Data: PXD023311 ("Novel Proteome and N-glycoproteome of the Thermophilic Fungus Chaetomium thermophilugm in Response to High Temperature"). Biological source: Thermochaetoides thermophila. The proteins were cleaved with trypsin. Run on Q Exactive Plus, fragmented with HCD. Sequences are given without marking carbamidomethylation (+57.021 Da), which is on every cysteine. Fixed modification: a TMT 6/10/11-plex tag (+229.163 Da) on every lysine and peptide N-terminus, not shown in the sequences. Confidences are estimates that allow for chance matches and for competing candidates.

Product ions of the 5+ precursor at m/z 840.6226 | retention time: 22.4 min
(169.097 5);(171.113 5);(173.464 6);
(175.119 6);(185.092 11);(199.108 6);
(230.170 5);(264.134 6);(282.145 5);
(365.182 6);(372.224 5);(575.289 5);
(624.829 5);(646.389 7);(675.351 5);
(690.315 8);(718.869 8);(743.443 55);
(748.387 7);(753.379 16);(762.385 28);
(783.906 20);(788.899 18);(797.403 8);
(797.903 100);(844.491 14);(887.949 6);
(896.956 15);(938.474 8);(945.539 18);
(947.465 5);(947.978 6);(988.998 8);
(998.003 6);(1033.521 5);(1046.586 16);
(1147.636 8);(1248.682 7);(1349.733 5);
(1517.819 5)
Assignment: TEDDGKGSTSSAPTTTATGSENQPATTTTTTPSLASLR
Match probability: 0.99
Modifications: only the fixed ones | Chemical formula: C166[13C]8H290N46[15N]2O71 | Mass error: -0.0 ppm | Share of listed intensity explained: 86% | Protein match: RNB domain-containing protein (CTHT_0027950, G0S7F4) | Residues: 213-250 | Precursor neutral mass: 4198.077 Da
Fragment ions:
m/z 169.10: int. AP
m/z 171.11: int. PT-CO
m/z 175.12: y1+
m/z 185.09: int. PS
m/z 199.11: int. PT
m/z 230.17: tag ion
m/z 372.22: y7++
m/z 575.29: b3+
m/z 624.83: b8++
m/z 646.39: y6+
m/z 675.35: b9++
m/z 690.32: b4+
m/z 718.87: b10++
m/z 743.44: y7+
m/z 753.38: b11-H2O++
m/z 762.39: b11++
m/z 788.90: b12-H2O++
m/z 797.90: b12++
m/z 844.49: y8+
m/z 887.95: b14-H2O++
m/z 896.96: b14++
m/z 938.47: b15-H2O++
m/z 945.54: y9+
m/z 989.00: b16-H2O++
m/z 998.00: b16++
m/z 1033.52: b17++
m/z 1046.59: y10+
m/z 1147.64: y11+
m/z 1248.68: y12+
m/z 1349.73: y13+
m/z 1517.82: y15+